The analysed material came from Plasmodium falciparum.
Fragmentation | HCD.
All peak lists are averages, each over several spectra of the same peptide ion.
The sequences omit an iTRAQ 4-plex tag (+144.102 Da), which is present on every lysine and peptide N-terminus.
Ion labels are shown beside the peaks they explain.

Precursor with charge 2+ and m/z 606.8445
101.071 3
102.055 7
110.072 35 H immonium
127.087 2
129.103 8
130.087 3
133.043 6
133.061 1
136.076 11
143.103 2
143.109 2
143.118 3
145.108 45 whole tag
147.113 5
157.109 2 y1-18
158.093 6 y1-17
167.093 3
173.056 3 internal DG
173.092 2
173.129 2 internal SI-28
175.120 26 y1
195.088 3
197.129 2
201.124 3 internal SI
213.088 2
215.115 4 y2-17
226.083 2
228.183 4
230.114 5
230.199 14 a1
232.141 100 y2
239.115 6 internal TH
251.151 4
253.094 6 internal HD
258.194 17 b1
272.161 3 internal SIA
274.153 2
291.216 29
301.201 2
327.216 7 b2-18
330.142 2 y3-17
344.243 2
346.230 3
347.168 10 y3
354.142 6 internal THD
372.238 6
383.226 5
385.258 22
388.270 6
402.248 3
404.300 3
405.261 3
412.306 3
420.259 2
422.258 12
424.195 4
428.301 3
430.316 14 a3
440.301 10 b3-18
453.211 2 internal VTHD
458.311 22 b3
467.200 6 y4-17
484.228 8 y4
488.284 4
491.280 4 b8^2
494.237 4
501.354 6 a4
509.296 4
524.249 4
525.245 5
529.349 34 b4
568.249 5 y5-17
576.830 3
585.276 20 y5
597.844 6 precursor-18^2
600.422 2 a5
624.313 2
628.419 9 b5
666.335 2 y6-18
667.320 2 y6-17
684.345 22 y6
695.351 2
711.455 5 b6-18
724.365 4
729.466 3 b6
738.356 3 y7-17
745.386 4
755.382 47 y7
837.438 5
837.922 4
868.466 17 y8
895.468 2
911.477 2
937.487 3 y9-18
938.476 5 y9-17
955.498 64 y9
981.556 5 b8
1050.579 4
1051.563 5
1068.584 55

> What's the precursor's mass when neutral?
Subtract 1.00728 from the m/z and multiply the result by 2: 1211.674 Da.

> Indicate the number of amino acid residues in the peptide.
10 residues long.

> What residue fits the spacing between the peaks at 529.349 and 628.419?
Gap of 99.070 observed, consistent with residue mass 99.068 for valine (V).

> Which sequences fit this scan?
LSIAVTHDGR 99%

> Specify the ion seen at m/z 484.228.
What appears at m/z 484.228 is y4, namely the last 4 residues (HDGR), charge 1+.